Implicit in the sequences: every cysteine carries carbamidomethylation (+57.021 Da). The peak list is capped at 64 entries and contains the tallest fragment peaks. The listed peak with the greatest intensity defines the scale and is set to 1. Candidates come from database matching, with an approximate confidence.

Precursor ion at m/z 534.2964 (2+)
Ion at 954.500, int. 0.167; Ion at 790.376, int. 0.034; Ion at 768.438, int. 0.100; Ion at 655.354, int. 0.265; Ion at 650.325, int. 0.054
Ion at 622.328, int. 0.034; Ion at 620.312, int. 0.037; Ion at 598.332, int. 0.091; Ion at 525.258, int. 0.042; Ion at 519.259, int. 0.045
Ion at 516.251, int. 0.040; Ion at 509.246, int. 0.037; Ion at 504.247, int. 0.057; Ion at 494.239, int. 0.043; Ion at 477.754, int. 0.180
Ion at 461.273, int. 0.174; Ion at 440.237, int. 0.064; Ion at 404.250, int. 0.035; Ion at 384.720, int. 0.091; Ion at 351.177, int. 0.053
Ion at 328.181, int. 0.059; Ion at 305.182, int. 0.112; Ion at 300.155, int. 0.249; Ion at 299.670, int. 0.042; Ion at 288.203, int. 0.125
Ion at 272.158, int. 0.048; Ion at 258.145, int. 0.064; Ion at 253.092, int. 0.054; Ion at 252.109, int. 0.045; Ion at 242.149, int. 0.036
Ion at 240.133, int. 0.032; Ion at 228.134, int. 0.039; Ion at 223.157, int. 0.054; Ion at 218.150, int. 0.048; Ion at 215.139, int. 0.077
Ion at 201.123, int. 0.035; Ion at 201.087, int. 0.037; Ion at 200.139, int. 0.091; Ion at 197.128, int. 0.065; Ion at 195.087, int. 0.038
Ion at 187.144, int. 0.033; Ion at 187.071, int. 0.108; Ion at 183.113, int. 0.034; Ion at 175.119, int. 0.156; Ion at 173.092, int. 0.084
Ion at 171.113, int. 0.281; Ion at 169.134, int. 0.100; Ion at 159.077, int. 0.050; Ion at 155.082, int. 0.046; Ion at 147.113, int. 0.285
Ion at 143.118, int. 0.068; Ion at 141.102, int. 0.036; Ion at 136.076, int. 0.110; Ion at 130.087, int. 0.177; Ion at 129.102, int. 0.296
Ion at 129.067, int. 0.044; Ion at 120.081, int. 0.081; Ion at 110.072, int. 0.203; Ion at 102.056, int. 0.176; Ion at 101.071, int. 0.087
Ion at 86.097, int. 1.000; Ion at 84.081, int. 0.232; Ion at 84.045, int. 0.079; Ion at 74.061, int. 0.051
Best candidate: IGEIGHGVSAK, probability 99%
Modifications: none | Formula: C46H78N14O15 | Monoisotopic mass: 1066.5771 Da | Share of listed intensity explained: 74% | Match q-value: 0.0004 | Taxon: Caenorhabditis elegans | Cleavage: one end was not made by the enzyme
Explained peaks: 86.097 imm. L/I, 129.102 y1-H2O, 147.113 y1, 171.113 b2, 655.354 y7, 300.155 b3, 84.081 imm. K-NH3, 110.072 imm. H, 477.754 y10++, 130.087 y1-NH3, 102.056 imm. E, 461.273 y5, 954.500 y10, 305.182 y3, 187.071 internal-GE, 768.438 y8, 384.720 y8++, 200.139 y2-H2O, 598.332 y6, 84.045 imm. E-H2O, 143.118 a2, 440.237 y9-H2O++, 258.145 internal-VSA, 328.181 y7++, 351.177 internal-GHGV, 159.077 internal-SA, 272.158 a3, 218.150 y2, 252.109 internal-GHG, 299.670 y6++, 195.087 internal-GH, 201.123 y2-NH3, 404.250 y4, 240.133 internal-VSA-H2O

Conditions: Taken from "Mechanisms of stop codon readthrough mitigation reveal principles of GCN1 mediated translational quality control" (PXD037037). Organisms in this study: Caenorhabditis elegans and Homo sapiens. Proteolytic enzyme: trypsin. Fragmentation by HCD; spectra measured on Q Exactive HF.